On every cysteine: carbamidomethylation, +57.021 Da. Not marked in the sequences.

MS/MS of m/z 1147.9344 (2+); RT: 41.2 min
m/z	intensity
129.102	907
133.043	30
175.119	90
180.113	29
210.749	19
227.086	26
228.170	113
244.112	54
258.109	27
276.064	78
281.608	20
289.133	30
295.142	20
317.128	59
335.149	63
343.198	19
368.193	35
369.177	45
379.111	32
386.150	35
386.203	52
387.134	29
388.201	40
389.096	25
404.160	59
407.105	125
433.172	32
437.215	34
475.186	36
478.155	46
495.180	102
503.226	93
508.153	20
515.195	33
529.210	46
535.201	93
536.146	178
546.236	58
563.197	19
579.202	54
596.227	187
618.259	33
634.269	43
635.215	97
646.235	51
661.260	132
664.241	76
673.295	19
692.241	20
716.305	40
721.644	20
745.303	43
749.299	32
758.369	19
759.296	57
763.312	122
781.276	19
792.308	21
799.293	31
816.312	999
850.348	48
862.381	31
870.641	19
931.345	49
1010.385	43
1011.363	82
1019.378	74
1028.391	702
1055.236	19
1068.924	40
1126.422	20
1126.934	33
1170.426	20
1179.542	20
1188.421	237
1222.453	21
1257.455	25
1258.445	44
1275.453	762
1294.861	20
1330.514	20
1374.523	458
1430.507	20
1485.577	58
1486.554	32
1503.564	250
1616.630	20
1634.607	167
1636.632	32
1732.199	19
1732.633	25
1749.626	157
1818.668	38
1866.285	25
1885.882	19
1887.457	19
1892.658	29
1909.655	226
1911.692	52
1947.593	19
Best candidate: (carb)-DVKCDMEVSCPDGYTCCR (confidence 99%)
Modifications: carbamylation on the N-terminus
Molecular formula: C88H139N27O35S5
Precursor error: +0.5 ppm
Explained intensity: 69%
Bonds covered: 17 of 17
Observed mass: 2293.854 Da
Stretches of unproven order: none
Matched peaks:
175.119 → y1
335.149 → y2
495.180 → y3
596.227 → y4
759.296 → y5
816.312 → y6
931.345 → y7
1028.391 → y8
1188.421 → y9
1275.453 → y10
1374.523 → y11
1503.564 → y12
1634.607 → y13
1749.626 → y14
1909.655 → y15
1019.378 → y16²⁺
1068.924 → y17²⁺
258.109 → b2
386.203 → b3
546.236 → b4
661.260 → b5
792.308 → b6
478.155 → y3-NH3
579.202 → y4-NH3
799.293 → y6-NH3
1010.385 → y8-H2O
1011.363 → y8-NH3
1257.455 → y10-H2O
368.193 → b3-H2O
369.177 → b3-NH3
529.210 → b4-NH3
228.170 → int VK
276.064 → int CD
289.133 → int KC
388.201 → int VKC
404.160 → int KCD
407.105 → int CDM
433.172 → int PDGY
475.186 → int DMEV
503.226 → int VKCD
535.201 → int KCDM
536.146 → int CDME
133.043 → Imm-C(cam)

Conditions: The origin of the sample is Homo sapiens. Sample conditions: clinical group: histologically normal; time: fetal; material: ovary; extract: basic reversed-phase peptide fractionation; method: basic reversed-phase fractionation, LTQ Orbitrap Elite; fraction: 22. Fragmentation method: HCD.